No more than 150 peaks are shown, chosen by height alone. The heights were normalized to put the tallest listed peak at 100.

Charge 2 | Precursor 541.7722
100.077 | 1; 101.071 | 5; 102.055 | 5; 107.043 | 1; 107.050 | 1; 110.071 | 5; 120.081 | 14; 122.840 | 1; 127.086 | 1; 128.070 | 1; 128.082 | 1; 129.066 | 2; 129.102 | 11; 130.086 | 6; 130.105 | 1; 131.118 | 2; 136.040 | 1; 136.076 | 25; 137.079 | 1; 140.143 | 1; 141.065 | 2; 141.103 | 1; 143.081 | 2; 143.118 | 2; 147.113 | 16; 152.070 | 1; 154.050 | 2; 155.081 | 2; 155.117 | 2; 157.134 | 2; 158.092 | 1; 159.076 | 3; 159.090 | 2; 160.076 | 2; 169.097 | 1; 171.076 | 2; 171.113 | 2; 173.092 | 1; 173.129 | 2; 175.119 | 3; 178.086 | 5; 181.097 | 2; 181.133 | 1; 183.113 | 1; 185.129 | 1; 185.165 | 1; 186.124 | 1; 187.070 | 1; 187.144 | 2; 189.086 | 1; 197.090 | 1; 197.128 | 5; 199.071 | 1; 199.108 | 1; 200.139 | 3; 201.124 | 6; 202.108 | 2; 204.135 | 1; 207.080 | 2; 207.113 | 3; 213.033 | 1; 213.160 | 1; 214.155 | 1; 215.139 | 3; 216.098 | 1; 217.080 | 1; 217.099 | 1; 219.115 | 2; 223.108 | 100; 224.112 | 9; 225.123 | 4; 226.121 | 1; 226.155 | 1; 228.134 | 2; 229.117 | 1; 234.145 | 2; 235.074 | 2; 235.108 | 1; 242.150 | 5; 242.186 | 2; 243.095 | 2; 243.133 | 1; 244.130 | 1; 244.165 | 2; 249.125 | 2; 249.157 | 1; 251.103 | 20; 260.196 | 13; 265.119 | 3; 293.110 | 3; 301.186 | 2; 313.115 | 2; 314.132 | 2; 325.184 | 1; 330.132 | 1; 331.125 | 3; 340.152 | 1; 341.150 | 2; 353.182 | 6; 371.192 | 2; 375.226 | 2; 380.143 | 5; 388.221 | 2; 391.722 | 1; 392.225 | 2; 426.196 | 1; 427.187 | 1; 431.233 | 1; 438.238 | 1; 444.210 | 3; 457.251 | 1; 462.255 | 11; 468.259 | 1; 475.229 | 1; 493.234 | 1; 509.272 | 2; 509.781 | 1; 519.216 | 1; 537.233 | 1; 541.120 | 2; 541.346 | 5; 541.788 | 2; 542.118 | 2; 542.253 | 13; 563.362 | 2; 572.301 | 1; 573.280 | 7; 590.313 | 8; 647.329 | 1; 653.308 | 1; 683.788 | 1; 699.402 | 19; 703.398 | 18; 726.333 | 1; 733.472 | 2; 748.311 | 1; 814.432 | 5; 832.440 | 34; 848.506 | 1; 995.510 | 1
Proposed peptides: {"SYELQSDIK": 0.99}
PTMs: none
Chemical formula: C47H75N11O18
Matched intensity: 63%
Cleavages seen: 8 of 8
Taxon: Danio rerio
Observed mass: 1081.530 Da
Order not fixed by the main ion series: none
Peaks accounted for: 147.11 (y1+); 260.20 (y2+); 375.23 (y3+); 462.26 (y4+); 590.31 (y5+); 703.40 (y6+); 832.44 (y7+); 995.51 (y8+); 251.10 (b2+); 380.14 (b3+); 493.23 (b4+); 129.10 (y1-H2O+); 130.09 (y1-NH3+); 242.19 (y2-H2O+); 572.30 (y5-H2O+); 814.43 (y7-H2O+); 223.11 (a2+); 201.12 (int. DI-CO); 214.16 (int. LQ-CO); 215.14 (int. EL-CO); 216.10 (int. QS); 225.12 (int. EL-H2O); 229.12 (int. DI); 242.15 (int. LQ); 243.13 (int. EL); 265.12 (int. YE-CO); 293.11 (int. YE); 313.12 (int. QSD-H2O); 331.13 (int. QSD); 353.18 (int. ELQ-H2O); 371.19 (int. ELQ); 444.21 (int. LQSD); 101.07 (Imm-Q); 102.06 (Imm-E); 136.08 (Imm-Y); 130.11 (y1-H2O+ M+1); 137.08 (Imm-Y M+1); 224.11 (a2+ M+1)

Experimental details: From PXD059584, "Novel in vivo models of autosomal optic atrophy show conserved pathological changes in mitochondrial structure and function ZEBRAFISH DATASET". The sample was sourced from Danio rerio. Sample details: material: larval heads. The enzyme used for digestion was trypsin. The experiment used Q Exactive as its mass spectrometer. Multiply charged fragments may be listed at their singly charged m/z, since the data were charge-deconvoluted.